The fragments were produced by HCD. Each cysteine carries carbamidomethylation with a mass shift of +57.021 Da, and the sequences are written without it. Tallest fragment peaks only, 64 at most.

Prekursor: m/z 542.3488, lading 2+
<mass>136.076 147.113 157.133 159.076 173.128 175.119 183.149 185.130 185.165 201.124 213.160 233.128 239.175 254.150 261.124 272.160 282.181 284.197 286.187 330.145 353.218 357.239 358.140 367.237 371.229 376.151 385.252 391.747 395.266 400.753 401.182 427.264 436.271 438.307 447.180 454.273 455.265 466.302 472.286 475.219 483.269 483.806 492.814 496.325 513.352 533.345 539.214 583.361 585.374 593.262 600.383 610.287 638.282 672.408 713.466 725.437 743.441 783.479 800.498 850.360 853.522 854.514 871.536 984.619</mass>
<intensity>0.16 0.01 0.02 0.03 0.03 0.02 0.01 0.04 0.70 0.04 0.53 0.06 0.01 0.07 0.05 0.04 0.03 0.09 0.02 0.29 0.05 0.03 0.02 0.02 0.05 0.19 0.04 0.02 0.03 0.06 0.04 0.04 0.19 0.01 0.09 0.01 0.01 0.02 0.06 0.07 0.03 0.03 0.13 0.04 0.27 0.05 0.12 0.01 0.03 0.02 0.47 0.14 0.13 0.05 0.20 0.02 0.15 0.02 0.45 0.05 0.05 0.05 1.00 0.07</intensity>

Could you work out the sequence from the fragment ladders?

For precursor m/z 542.3488 and charge 2+: neutral mass 1082.683 Da.

y-ion series, C-terminus onward, starting at 19.018 (water plus a proton):
y1 147.113: +128.095 = K
y? 513.352: +366.239 = a gap (residues unknown)
y? 600.383: +87.031 = S
y? 713.466: +113.083 = L/I
y? 800.498: +87.032 = S
y? 871.536: +71.038 = A
y? 984.619: +113.083 = L/I
Step from the final y ion to the whole peptide (MH+): 99.07 = V

Start at 1.007 (a proton) and follow the b series from the N-terminus:
b2 213.160: +212.153 = a gap that may be L/I + V (this step gives no order)
b3 284.197: +71.037 = A
b4 371.229: +87.032 = S

Sequence with mass gaps: VLASLS[366.239 Da]K. Mass does not tell L from I, so L stands for either.

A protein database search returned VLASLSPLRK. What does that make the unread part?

- PLR: calculated 366.238, observed 366.239
Total: 1082.681 Da calculated, 1082.683 Da from the precursor.

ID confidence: 99%
Ions assigned: 147.113 [y1], 157.133 [internal LA-CO], 159.076 [internal AS], 173.128 [internal SL-CO], 185.130 [internal LA], 185.165 [a2], 201.124 [internal SL], 213.160 [b2], 254.150 [internal LAS-H2O], 272.160 [internal LAS], 284.197 [b3], 286.187 [y2-NH3], 353.218 [b4-H2O], 357.239 [y6^2], 371.229 [b4], 391.747 [y7-H2O^2], 400.753 [y7^2], 427.264 [y8-H2O^2], 436.271 [y8^2], 466.302 [b5-H2O], 483.806 [y9-H2O^2], 492.814 [y9^2], 496.325 [y4-NH3], 513.352 [y4], 533.345 [parent-H2O^2], 583.361 [y5-NH3], 600.383 [y5], 713.466 [y6], 783.479 [y7-NH3], 800.498 [y7], 853.522 [y8-H2O], 854.514 [y8-NH3], 871.536 [y8], 984.619 [y9]